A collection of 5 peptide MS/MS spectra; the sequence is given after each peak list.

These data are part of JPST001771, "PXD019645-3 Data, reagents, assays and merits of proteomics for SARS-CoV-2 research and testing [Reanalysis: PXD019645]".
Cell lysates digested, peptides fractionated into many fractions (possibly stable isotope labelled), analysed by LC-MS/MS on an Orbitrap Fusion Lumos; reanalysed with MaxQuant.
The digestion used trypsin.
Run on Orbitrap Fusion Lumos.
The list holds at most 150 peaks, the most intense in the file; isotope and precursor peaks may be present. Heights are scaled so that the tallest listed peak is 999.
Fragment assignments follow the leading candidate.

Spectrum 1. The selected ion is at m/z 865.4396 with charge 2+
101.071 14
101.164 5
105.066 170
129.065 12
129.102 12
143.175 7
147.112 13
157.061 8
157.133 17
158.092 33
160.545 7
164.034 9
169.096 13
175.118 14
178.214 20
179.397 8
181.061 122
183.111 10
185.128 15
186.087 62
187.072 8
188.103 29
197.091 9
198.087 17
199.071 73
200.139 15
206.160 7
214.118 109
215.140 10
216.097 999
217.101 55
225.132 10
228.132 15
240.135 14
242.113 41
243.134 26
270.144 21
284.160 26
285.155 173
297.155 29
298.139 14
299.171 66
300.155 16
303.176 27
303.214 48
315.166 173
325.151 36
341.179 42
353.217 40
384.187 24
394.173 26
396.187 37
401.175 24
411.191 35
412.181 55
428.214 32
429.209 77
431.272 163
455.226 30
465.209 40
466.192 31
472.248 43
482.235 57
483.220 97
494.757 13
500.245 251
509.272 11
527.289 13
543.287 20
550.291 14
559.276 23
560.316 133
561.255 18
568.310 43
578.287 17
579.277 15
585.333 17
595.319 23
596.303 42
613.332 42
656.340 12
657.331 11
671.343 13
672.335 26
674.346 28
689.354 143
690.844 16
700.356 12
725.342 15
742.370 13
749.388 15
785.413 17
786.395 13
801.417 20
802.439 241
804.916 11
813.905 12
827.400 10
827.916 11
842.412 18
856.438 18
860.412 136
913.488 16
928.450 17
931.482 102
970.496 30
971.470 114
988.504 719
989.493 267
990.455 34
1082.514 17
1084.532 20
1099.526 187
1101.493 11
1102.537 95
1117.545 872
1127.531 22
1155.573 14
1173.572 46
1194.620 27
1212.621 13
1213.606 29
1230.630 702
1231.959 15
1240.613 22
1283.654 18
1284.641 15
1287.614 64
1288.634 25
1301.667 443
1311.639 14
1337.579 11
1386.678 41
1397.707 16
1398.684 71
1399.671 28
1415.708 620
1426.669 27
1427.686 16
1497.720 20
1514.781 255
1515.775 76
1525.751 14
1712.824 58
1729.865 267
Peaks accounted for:
- y1, 147.112
- y2, 303.214
- y3, 431.272
- y4, 560.316
- y5, 689.354
- y6, 802.439
- y7, 931.482
- y8, 988.504
- y8(2+), 494.757
- y9, 1117.545
- y9(2+), 559.276
- y10, 1230.630
- y11, 1301.667
- y12, 1415.708
- y13, 1514.781
- b2, 216.097
- b3, 315.166
- b4, 429.209
- b5, 500.245
- b6, 613.332
- b7, 742.370
- y1-H2O, 129.102
- y4-NH3, 543.287
- y5-H2O, 671.343
- y5-NH3, 672.335
- y6-NH3, 785.413
- y8-H2O, 970.496
- y8-NH3, 971.470
- y9-H2O, 1099.526
- y10-H2O, 1212.621
- y10-NH3, 1213.606
- y11-H2O, 1283.654
- y11-NH3, 1284.641
- y12-H2O, 1397.707
- y12-NH3, 1398.684
- b2-H2O, 198.087
- b2-NH3, 199.071
- b3-H2O, 297.155
- b3-NH3, 298.139
- b4-NH3, 412.181
- b5-H2O, 482.235
- b5-NH3, 483.220
- b6-H2O, 595.319
- b6-NH3, 596.303
- b7-NH3, 725.342
- a2, 188.103
- a5, 472.248
- a6, 585.333
- prec-H2O(2+), 856.438
- prec, 1729.865
- int. AL-CO, 157.133
- int. NA-CO, 158.092
- int. AL, 185.128
- int. NA, 186.087
- int. EG, 187.072
- int. QV-CO, 200.139
- int. VN, 214.118
- int. LE-CO, 215.140
- int. QV, 228.132
- int. LE, 243.134
- int. VNA, 285.155
- int. NAL, 299.171
- int. LEG, 300.155
- int. NALE, 428.214
- Imm-Q, 101.071
- b2 M+1, 217.101
- y13 M+1, 1515.775
ID: SQVNALEGELEEQRK (0.99)
Modifications: none
Elemental formula: C71H120N22O28

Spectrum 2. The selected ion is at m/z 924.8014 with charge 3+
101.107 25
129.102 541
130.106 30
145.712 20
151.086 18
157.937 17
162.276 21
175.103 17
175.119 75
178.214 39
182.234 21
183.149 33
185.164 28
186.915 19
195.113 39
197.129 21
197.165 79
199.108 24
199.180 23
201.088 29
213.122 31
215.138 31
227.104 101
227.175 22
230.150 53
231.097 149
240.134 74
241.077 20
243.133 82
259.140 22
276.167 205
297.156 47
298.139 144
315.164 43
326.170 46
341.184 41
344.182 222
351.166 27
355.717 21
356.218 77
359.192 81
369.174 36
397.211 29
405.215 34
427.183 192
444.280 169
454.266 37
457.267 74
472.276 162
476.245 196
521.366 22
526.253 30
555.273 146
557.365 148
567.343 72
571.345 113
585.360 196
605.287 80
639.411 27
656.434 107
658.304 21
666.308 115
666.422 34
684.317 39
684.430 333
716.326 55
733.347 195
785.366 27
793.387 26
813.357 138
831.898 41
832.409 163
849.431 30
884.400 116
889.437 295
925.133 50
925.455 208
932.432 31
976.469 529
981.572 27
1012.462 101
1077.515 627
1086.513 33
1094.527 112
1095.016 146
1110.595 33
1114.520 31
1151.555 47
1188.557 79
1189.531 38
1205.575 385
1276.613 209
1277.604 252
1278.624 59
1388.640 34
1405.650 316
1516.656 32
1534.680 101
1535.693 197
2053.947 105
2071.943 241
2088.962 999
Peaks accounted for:
- y1, 175.119
- y2, 276.167
- y4, 476.245
- y5, 605.287
- y6, 733.347
- y7, 832.409
- y8, 889.437
- y9, 976.469
- y10, 1077.515
- y11, 1205.575
- y12, 1276.613
- y13, 1405.650
- y15(2+), 831.898
- y19, 2088.962
- y20(2+), 1094.527
- b2, 230.150
- b3, 359.192
- b4, 472.276
- b5, 585.360
- b6, 684.430
- b10, 1110.595
- y2-NH3, 259.140
- y6-NH3, 716.326
- y11-NH3, 1188.557
- y19-NH3, 2071.943
- b2-NH3, 213.122
- b3-H2O, 341.184
- b4-H2O, 454.266
- b6-H2O, 666.422
- a1, 101.107
- a4, 444.280
- a5, 557.365
- a6, 656.434
- int. VP, 197.129
- int. PE-CO, 199.108
- int. II-CO, 199.180
- int. EA, 201.088
- int. EI-CO, 215.138
- int. PE, 227.104
- int. II, 227.175
- int. TE, 231.097
- int. EI, 243.133
- int. PEA, 298.139
- int. VPE, 326.170
- int. TEI, 344.182
- int. EII, 356.218
- int. VPEA, 397.211
- int. PEAE, 427.183
- int. TEII, 457.267
- int. PEAEK, 555.273
- int. PEAEKE, 684.317
ID: KTEIIVPEAEKEEAQTSGVQEAETR (0.99)
Modifications: none
Elemental formula: C116H194N32O46

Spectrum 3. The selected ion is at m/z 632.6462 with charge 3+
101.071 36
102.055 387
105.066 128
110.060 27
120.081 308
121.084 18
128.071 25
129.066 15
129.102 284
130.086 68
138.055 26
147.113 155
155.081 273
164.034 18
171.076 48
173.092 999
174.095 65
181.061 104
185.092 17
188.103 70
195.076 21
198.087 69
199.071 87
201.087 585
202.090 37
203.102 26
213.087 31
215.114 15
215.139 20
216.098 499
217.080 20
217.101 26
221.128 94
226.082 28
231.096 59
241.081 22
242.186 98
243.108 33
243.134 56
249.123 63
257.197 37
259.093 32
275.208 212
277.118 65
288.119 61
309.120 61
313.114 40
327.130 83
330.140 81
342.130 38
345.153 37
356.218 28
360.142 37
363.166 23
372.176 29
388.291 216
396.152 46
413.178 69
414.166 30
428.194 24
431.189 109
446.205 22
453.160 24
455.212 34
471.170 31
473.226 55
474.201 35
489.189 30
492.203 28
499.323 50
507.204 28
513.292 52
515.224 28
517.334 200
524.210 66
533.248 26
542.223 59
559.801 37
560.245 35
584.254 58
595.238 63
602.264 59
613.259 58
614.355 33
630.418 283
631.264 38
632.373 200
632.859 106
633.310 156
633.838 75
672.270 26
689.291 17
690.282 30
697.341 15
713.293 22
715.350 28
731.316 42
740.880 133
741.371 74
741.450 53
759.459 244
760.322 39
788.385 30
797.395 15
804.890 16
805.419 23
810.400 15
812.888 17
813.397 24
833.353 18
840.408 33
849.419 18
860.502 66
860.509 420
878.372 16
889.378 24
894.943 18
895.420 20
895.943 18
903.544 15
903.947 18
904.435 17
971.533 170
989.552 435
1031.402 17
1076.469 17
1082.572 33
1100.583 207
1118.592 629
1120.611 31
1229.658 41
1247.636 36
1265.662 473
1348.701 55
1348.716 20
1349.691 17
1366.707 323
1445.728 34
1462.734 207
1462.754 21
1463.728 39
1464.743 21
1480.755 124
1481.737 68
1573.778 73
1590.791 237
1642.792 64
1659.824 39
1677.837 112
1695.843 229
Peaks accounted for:
- y1, 147.113
- y2, 275.208
- y3, 388.291
- y4, 517.334
- y5, 630.418
- y6, 759.459
- y7, 860.509
- y8, 989.552
- y9, 1118.592
- y9(2+), 559.801
- y10, 1265.662
- y11, 1366.707
- y12, 1480.755
- y12(2+), 740.880
- y14, 1695.843
- b2, 201.087
- b3, 288.119
- y1-H2O, 129.102
- y1-NH3, 130.086
- y2-H2O, 257.197
- y4-H2O, 499.323
- y6-H2O, 741.450
- y8-H2O, 971.533
- y9-H2O, 1100.583
- y11-H2O, 1348.701
- y12-H2O, 1462.734
- y13-H2O, 1590.791
- y14-H2O, 1677.837
- y15-H2O(2+), 903.947
- y15-NH3(2+), 904.435
- b6-H2O, 613.259
- b7-H2O, 760.322
- a2, 173.092
- int. SQ-CO, 188.103
- int. SQ-H2O, 198.087
- int. ES-H2O, 199.071
- int. ET-CO, 203.102
- int. ET-H2O, 213.087
- int. QN-CO, 215.114
- int. EL-CO, 215.139
- int. SQ, 216.098
- int. ES, 217.080
- int. TF-CO, 221.128
- int. ET, 231.096
- int. EE-H2O, 241.081
- int. LK, 242.186
- int. QN, 243.108
- int. EL, 243.134
- int. TF, 249.123
- int. EE, 259.093
- int. FE, 277.118
- int. SQN, 330.140
- int. EET-H2O, 342.130
- int. NTF-H2O, 345.153
- int. LEL, 356.218
- int. EET, 360.142
- int. NTF, 363.166
- int. ELE, 372.176
- int. SQNT, 431.189
- int. ETEL, 473.226
- int. TFEE, 507.204
- Imm-Q, 101.071
- Imm-E, 102.055
- Imm-F, 120.081
- Imm-F M+1, 121.084
- a2 M+1, 174.095
- b2 M+1, 202.090
- int. SQ M+1, 217.101
- y12-H2O M+1, 1463.728
- y12-H2O M+2, 1464.743
ID: AESQNTFEETELELKK (0.99)
Modifications: none
Elemental formula: C81H130N20O32

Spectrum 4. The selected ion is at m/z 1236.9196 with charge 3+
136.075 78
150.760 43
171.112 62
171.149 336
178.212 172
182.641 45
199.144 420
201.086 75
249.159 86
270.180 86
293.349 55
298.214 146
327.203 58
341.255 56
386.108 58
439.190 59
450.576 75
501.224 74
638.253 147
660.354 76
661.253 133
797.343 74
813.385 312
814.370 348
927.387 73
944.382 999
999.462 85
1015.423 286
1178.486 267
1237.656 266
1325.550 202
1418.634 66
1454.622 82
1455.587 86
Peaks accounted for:
- y4, 501.224
- y5, 661.253
- y7, 944.382
- y8, 1015.423
- y9, 1178.486
- y10, 1325.550
- b2, 199.144
- b3, 298.214
- a2, 171.149
- int. VA, 171.112
- int. AE, 201.086
- int. VVA, 270.180
- int. IVN, 327.203
- int. PWC[Carbamidomethyl]GH, 638.253
- Imm-Y, 136.075
ID: VVVAENFDEIVNNENKDVLIEFYAPWC[Carbamidomethyl]GHC[Carbamidomethyl]K (0.90)
Modifications: carbamidomethylation on C27 and carbamidomethylation on C30
Elemental formula: C166H246N42O51S2

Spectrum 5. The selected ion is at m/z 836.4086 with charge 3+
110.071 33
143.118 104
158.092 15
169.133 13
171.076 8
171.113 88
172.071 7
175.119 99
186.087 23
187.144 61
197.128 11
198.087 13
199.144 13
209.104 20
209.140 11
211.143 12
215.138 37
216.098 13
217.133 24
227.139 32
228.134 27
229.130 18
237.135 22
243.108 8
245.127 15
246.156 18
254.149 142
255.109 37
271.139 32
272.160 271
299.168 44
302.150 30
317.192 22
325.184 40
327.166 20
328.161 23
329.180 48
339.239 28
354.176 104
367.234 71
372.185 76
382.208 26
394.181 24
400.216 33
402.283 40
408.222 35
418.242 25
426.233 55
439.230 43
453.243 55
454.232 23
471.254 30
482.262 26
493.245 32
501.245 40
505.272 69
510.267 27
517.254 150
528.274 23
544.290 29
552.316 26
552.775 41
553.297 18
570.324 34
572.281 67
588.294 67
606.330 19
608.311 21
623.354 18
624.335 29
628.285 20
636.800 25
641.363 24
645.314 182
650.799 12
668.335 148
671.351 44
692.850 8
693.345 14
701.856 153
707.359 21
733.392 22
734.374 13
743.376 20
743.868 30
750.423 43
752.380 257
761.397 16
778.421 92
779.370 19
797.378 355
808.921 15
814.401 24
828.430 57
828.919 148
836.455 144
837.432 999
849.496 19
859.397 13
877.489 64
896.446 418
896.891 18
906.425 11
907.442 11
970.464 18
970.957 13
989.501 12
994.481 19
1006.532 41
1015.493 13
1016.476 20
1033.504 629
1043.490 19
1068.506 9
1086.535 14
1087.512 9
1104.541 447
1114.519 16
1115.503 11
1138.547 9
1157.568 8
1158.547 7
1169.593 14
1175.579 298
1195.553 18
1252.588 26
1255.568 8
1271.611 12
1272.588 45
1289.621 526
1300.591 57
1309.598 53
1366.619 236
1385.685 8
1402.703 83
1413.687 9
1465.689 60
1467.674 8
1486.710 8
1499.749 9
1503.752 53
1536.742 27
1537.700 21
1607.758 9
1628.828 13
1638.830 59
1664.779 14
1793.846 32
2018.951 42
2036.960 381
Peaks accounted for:
- y1, 175.119
- y3, 402.283
- y6, 733.392
- y8, 907.442
- y8(2+), 454.232
- y9, 994.481
- y11, 1138.547
- y12, 1195.553
- y13, 1252.588
- y14, 1309.598
- y15, 1366.619
- y16, 1465.689
- y17, 1536.742
- y18, 1607.758
- y19, 1664.779
- y22(2+), 970.464
- y23, 2036.960
- y24(2+), 1068.506
- b3, 271.139
- b4, 372.185
- b5, 471.254
- y1-NH3, 158.092
- y20-H2O(2+), 859.397
- y23-H2O, 2018.951
- b4-H2O, 354.176
- b5-H2O, 453.243
- b27-NH3(2+), 1158.547
ID: VGNTVPFGAGAAVGGGGGSSSSSEDVKR (0.90)
Modifications: none
Elemental formula: C103H167N33O40